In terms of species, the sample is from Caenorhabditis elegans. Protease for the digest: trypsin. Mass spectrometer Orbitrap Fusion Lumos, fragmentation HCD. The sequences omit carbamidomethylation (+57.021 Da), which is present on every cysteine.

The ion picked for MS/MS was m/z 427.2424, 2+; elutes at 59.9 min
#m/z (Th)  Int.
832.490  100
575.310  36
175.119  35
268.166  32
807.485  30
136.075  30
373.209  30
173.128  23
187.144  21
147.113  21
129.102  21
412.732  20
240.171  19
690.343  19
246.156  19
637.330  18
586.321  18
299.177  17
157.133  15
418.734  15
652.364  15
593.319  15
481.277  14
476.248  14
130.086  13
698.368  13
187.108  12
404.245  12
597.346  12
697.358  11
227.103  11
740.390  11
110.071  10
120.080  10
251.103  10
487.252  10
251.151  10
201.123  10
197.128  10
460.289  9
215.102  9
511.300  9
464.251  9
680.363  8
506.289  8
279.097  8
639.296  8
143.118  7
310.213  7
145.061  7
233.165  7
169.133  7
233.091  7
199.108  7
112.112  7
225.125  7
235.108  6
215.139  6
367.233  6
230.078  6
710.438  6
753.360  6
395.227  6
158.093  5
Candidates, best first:
- (+26.02)-IQVNPEK, probability 85%
Modified residues: an acetaldehyde adduct on the N-terminus | Error: -0.3 ppm | Intensity explained: 26% | Bond coverage: 4 of 6 | Precursor neutral mass: 852.470 Da | Residues whose order the peaks leave open: I1-Q2, P5-E6
Fragment ions: 112.112 = a1 | 129.102 = y1-H2O | 130.086 = y1-NH3 | 147.113 = y1 | 240.171 = a2 | 268.166 = b2 | 367.233 = b3 | 373.209 = y3 | 418.734 = parent-NH3++ | 464.251 = b4-NH3 | 481.277 = b4 | 487.252 = y4 | 586.321 = y5 | 690.343 = b6-NH3 | 697.358 = y6-NH3